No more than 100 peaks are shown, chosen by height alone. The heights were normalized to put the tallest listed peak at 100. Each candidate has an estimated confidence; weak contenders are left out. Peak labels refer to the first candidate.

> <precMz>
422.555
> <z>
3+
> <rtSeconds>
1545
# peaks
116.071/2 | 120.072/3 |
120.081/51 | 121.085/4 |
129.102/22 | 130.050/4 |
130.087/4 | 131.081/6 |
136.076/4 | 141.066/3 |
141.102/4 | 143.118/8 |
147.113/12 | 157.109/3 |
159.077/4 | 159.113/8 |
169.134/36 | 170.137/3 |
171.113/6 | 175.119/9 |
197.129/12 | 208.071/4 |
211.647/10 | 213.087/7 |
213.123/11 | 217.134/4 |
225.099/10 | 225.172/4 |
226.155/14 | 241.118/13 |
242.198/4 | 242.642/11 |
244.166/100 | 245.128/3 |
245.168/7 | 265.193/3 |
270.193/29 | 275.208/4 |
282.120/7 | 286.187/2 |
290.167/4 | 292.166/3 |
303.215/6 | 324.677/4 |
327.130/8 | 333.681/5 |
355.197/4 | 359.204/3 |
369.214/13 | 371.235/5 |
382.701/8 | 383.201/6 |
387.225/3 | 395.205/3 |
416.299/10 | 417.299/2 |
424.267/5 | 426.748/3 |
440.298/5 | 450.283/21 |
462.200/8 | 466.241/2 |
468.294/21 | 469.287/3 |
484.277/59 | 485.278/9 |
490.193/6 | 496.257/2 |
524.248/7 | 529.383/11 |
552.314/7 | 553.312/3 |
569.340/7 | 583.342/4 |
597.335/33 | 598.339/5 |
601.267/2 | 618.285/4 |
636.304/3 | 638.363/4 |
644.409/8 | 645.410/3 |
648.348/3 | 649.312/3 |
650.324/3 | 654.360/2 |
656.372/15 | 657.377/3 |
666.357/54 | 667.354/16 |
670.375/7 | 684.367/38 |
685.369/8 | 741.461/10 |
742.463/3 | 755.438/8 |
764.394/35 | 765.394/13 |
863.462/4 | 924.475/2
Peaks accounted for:
- y1 +K, 147.113
- y2 +K, 275.208
- y4 +NY, 552.314
- y6 +PD, 764.394
- y6^2, 382.701
- y7 +V, 863.462
- b2 +GT, 159.077
- y1-H2O, 129.102
- y1-NH3, 130.087
- b2-H2O, 141.066
- a2, 131.081
- immonium F, 120.081
- immonium Y, 136.076
- immonium F isotope, 121.085
- y6^2 isotope, 383.201
- y4 isotope, 553.312
- y6 isotope, 765.394
Call: GTFPVPDNYKK - confident
Modifications: none
Molecular formula: C59H88N14O17
Theoretical neutral mass: 1264.6452 Da
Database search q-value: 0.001
From protein: Partitioning protein REP1 (REP1, P03871)
Taxon: Saccharomyces cerevisiae
Observed mass: 1264.643 Da
Another precursor seems to contribute: SHGLEPDLLKR [z=3] - y1 175.119, b2 225.099, b3 282.120, y2 303.215, b4 395.205, y3 416.299, b5 524.248, y4 529.383, y5 644.409, y6 741.461

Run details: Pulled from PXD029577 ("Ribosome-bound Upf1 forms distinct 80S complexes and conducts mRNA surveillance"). The origin of the sample is Saccharomyces cerevisiae. Experimental condition: method: Orbitrap Fusion Lumos, C-terminal FLAG tag dataset. Digestion protease: trypsin.